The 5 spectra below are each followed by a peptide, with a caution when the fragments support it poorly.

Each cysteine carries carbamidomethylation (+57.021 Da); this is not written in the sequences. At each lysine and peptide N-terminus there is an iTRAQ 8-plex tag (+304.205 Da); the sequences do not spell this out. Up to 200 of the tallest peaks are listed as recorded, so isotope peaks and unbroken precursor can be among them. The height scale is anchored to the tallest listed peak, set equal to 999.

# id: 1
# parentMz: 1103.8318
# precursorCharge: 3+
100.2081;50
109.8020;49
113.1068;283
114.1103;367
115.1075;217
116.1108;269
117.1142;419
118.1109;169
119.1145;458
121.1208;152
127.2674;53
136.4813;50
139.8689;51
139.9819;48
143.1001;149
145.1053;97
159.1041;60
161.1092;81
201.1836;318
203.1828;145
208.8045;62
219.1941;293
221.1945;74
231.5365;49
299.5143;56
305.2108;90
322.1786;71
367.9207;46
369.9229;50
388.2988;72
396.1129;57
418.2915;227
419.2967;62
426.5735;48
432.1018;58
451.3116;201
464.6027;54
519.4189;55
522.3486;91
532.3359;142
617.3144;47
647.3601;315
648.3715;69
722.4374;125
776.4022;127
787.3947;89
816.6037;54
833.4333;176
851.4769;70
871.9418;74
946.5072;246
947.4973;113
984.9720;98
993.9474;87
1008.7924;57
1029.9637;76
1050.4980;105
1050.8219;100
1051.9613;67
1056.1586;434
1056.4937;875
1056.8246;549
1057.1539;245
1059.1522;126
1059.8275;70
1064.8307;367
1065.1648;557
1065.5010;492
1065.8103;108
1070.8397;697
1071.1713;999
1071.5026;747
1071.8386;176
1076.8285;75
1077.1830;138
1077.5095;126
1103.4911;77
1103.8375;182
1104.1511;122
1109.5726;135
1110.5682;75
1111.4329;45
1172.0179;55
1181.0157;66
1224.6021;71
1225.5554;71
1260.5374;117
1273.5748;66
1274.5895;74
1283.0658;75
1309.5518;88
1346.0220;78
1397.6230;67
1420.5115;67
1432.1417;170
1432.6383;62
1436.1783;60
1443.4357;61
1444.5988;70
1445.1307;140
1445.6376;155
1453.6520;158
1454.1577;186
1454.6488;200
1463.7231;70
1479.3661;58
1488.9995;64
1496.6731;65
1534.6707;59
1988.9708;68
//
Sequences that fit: no confident match
Neutral mass: 3308.474 Da

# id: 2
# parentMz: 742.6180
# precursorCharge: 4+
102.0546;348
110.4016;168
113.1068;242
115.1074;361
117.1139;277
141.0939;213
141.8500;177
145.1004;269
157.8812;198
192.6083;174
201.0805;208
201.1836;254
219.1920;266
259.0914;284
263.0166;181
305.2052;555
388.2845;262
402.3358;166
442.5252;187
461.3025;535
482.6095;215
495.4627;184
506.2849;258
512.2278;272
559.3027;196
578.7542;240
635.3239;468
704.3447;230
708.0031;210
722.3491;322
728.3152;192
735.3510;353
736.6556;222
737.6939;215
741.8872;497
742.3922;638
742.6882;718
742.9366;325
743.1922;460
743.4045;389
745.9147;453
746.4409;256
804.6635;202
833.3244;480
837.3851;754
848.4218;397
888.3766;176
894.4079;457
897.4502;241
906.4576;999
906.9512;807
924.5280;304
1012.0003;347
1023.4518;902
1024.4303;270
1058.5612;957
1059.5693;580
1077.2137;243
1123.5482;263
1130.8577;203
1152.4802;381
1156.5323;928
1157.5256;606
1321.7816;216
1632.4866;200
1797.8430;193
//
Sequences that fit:
- SNESDGEEQVKPLLFES[+79.9663]SQR, probability 0.80
- SNESDGEEQVKPLLFESS[+79.9663]QR, probability 0.20
The doubt is over which residue is modified.
Neutral mass: 2966.443 Da
Explained peaks (first sequence):
102.0546  Imm-E
113.1068  reporter ion
115.1074  reporter ion
117.1139  reporter ion
259.0914  internal-EE
305.2052  cleaved tag
506.2849  b(2)
635.3239  b(3)
704.3447  b(4)-H2O
722.3491  b(4)
735.3510  y(6)-H3PO4
745.9147  y(10)-H3PO4++
833.3244  y(6)
837.3851  b(5)
848.4218  y(7)-H3PO4
894.4079  b(6)
897.4502  b(11)-H2O++
906.4576  b(11)++
906.9512  b(11)++ M+1
1023.4518  b(7)
1058.5612  y(9)-H3PO4
1059.5693  y(9)-H3PO4 M+1
1123.5482  y(16)++
1152.4802  b(8)
1156.5323  y(9)
1157.5256  y(9) M+1

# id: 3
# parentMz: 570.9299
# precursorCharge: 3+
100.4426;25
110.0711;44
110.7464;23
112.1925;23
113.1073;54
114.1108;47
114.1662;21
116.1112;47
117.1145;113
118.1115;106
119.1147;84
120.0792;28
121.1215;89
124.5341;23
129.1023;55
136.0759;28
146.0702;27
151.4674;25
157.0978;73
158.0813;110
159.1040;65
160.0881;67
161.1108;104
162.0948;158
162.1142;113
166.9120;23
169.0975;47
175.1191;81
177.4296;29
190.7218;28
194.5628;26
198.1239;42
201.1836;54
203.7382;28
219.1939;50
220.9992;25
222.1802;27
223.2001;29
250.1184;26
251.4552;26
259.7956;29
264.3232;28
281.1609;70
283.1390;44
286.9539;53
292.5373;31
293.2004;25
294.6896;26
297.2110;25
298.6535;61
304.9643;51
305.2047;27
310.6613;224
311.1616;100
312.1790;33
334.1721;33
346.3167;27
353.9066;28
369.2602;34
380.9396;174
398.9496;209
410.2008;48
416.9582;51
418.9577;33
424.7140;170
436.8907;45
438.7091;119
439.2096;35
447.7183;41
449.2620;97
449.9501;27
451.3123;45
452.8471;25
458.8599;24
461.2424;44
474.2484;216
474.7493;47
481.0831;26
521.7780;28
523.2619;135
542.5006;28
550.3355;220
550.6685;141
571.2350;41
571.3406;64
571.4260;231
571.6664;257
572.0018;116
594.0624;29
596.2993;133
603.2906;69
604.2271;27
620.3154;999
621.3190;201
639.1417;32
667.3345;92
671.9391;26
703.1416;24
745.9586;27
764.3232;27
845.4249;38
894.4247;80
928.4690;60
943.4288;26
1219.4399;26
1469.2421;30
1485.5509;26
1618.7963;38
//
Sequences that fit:
- SGM[+15.9949]ATS[+79.9663]GVPANYR, probability 0.90
- SGM[+15.9949]AT[+79.9663]SGVPANYR, probability 0.05
The doubt is over which residue is modified.
Precursor mass error: -4.2 ppm | Explained intensity: 37% | Neutral mass: 1709.768 Da
Explained peaks (first sequence):
113.1073  reporter ion
114.1108  reporter ion
116.1112  reporter ion
117.1145  reporter ion
118.1115  reporter ion
119.1147  reporter ion
121.1215  reporter ion
136.0759  Imm-Y
175.1191  y(1)
283.1390  internal-PAN
310.6613  y(5)++
311.1616  y(5)++ M+1
449.2620  b(2)
523.2619  y(4)
596.2993  b(3)
603.2906  y(5)-NH3
620.3154  y(5)
621.3190  y(5) M+1
667.3345  b(4)
845.4249  y(8)-H3PO4
894.4247  b(7)-H3PO4

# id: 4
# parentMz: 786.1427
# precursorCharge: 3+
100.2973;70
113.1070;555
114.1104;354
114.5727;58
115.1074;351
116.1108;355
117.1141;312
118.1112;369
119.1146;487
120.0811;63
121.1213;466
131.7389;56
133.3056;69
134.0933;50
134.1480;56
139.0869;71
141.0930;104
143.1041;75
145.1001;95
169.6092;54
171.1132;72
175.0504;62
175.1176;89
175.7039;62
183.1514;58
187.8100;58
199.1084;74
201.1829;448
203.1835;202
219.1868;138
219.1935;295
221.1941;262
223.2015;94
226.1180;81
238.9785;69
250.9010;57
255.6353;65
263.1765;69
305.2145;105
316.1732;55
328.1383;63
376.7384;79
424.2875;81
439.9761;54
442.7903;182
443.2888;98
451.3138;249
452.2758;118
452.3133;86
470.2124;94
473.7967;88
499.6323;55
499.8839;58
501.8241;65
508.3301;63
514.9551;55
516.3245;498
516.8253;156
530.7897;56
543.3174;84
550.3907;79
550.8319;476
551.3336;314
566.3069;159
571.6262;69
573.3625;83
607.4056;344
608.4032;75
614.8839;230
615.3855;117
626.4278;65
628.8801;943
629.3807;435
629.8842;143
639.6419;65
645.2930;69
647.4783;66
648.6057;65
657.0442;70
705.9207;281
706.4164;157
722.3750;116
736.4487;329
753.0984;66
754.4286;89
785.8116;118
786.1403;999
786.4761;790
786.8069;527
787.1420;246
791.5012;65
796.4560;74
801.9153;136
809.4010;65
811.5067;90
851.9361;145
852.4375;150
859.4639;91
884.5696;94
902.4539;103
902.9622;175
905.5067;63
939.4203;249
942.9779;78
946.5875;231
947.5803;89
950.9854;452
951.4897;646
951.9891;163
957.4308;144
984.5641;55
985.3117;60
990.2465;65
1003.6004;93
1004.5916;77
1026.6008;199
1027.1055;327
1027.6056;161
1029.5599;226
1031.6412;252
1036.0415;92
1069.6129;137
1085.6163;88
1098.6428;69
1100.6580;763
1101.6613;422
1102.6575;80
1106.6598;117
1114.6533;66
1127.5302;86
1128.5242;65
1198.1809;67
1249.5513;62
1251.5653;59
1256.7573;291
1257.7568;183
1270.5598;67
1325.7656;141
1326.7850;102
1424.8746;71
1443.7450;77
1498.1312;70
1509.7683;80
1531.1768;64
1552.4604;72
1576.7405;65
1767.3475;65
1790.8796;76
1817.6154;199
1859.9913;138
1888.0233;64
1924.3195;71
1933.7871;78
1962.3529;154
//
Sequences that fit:
- FKFPQPGPIEGVK, probability 0.99
Precursor mass error: -0.8 ppm | Explained intensity: 55% | Neutral mass: 2355.406 Da
Explained peaks:
113.1070  reporter ion
114.1104  reporter ion
115.1074  reporter ion
116.1108  reporter ion
117.1141  reporter ion
118.1112  reporter ion
119.1146  reporter ion
121.1213  reporter ion
305.2145  cleaved tag
424.2875  a(1)
442.7903  b(2)++
443.2888  b(2)++ M+1
451.3138  y(1)
452.2758  b(1)
452.3133  y(1) M+1
473.7967  y(6)++
516.3245  b(3)++
516.8253  b(3)++ M+1
550.3907  y(2)
550.8319  y(8)++
551.3336  y(8)++ M+1
607.4056  y(3)
608.4032  y(3) M+1
628.8801  b(5)++
629.3807  b(5)++ M+1
629.8842  b(5)++ M+2
705.9207  b(7)++
706.4164  b(7)++ M+1
736.4487  y(4)
754.4286  b(8)++
786.1403  precursor+++
786.4761  precursor+++ M+1
786.8069  precursor+++ M+2
787.1420  precursor+++ M+3
884.5696  b(2)
946.5875  y(6)
947.5803  y(6) M+1
1003.6004  y(7)
1004.5916  y(7) M+1
1031.6412  b(3)
1100.6580  y(8)
1101.6613  y(8) M+1
1102.6575  y(8) M+2
1256.7573  b(5)
1257.7568  b(5) M+1
1325.7656  y(10)
1326.7850  y(10) M+1

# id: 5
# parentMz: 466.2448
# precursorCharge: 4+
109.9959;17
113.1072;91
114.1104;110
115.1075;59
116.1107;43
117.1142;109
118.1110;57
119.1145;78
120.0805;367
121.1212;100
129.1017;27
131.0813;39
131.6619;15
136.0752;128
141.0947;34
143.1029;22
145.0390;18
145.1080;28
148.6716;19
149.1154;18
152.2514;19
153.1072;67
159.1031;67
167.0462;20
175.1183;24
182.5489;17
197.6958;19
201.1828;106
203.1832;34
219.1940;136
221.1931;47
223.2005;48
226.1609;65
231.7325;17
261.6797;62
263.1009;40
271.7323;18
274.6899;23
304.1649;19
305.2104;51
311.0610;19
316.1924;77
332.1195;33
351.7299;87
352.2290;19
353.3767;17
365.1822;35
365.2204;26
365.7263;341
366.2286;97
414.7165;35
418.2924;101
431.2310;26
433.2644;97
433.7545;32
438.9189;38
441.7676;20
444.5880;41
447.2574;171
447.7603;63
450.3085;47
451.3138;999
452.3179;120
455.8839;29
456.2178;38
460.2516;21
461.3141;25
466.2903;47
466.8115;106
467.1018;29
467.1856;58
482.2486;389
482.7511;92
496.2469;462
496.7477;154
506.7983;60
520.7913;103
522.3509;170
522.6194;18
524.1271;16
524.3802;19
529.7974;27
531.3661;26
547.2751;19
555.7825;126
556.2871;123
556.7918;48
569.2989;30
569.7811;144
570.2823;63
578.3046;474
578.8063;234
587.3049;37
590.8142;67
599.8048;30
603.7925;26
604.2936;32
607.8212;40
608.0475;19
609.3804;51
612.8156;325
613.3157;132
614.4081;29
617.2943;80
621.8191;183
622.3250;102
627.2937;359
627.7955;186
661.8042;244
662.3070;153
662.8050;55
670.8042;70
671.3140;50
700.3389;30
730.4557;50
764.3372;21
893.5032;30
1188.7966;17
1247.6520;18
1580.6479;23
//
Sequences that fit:
- RTS[+79.9663]VYFDSAK, probability 0.65
- RT[+79.9663]SVYFDSAK, probability 0.30
The doubt is over which residue is modified.
Neutral mass: 1860.950 Da
Explained peaks (first sequence):
113.1072  reporter ion
114.1104  reporter ion
115.1075  reporter ion
116.1107  reporter ion
117.1142  reporter ion
118.1110  reporter ion
119.1145  reporter ion
121.1212  reporter ion
136.0752  Imm-Y
226.1609  y(1)++
261.6797  y(2)++
263.1009  internal-FD
305.2104  cleaved tag
316.1924  b(3)-H3PO4++
365.1822  b(3)++
365.7263  b(4)-H3PO4++
366.2286  b(4)-H3PO4++ M+1
414.7165  b(4)++
447.2574  b(5)-H3PO4++
447.7603  b(5)-H3PO4++ M+1
451.3138  y(1)
452.3179  y(1) M+1
461.3141  b(1)
496.2469  b(5)++
496.7477  b(5)++ M+1
520.7913  b(6)-H3PO4++
522.3509  y(2)
569.7811  b(6)++
570.2823  b(6)++ M+1
578.3046  b(7)-H3PO4++
578.8063  b(7)-H3PO4++ M+1
609.3804  y(3)
621.8191  b(8)-H3PO4++
622.3250  b(8)-H3PO4++ M+1
627.2937  b(7)++
627.7955  b(7)++ M+1
661.8042  b(8)-H2O++
662.3070  b(8)-H2O++ M+1
662.8050  b(8)-H2O++ M+2
670.8042  b(8)++
671.3140  b(8)++ M+1
730.4557  b(4)-H3PO4
893.5032  b(5)-H3PO4

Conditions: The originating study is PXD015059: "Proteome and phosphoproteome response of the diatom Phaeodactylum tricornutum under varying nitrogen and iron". Species of origin: Phaeodactylum tricornutum. Instrument: LTQ Orbitrap Velos.